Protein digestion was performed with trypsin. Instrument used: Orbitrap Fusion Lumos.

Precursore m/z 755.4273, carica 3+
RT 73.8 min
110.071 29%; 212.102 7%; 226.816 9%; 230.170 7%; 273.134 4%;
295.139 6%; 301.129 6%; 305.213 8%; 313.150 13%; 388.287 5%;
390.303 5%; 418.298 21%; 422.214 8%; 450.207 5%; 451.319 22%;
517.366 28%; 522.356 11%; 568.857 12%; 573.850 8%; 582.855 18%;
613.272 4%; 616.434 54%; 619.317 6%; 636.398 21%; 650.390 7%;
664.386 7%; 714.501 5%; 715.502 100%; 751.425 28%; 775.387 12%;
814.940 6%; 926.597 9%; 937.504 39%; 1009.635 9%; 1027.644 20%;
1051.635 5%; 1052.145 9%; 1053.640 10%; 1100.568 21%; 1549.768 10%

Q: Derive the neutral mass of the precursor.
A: The value is 2263.260 Da, the product of (m/z − 1.00728) and 3.

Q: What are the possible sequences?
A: [TMTpro]-LVVVPNTHYWDNAK[TMTpro] - confident, 99%

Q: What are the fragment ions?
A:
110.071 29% imm. H; 212.102 7% internal-PN; 226.816 9% none; 230.170 7% none; 273.134 4% internal-HY-CO;
295.139 6% internal-PNT-H2O; 301.129 6% internal-HY; 305.213 8% tag ion; 313.150 13% internal-PNT; 388.287 5% none;
390.303 5% a1+; 418.298 21% b1+; 422.214 8% none; 450.207 5% internal-PNTH; 451.319 22% y1+;
517.366 28% b2+; 522.356 11% y2+; 568.857 12% none; 573.850 8% b8-H2O++; 582.855 18% b8++;
613.272 4% internal-PNTHY; 616.434 54% b3+; 619.317 6% y7++; 636.398 21% y3+; 650.390 7% none;
664.386 7% b9++; 714.501 5% none; 715.502 100% b4+; 751.425 28% y4+; 775.387 12% y10++;
814.940 6% b11++; 926.597 9% b6+; 937.504 39% y5+; 1009.635 9% b7-H2O+; 1027.644 20% b7+;
1051.635 5% none; 1052.145 9% none; 1053.640 10% none; 1100.568 21% y6+; 1549.768 10% y10+

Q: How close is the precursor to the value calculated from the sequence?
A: -0.4 ppm, based on a calculated m/z of 755.4276.

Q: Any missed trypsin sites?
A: No.

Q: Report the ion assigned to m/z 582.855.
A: That's b8++ at m/z 582.855, in other words the first 8 residues (LVVVPNTH), charge 2+.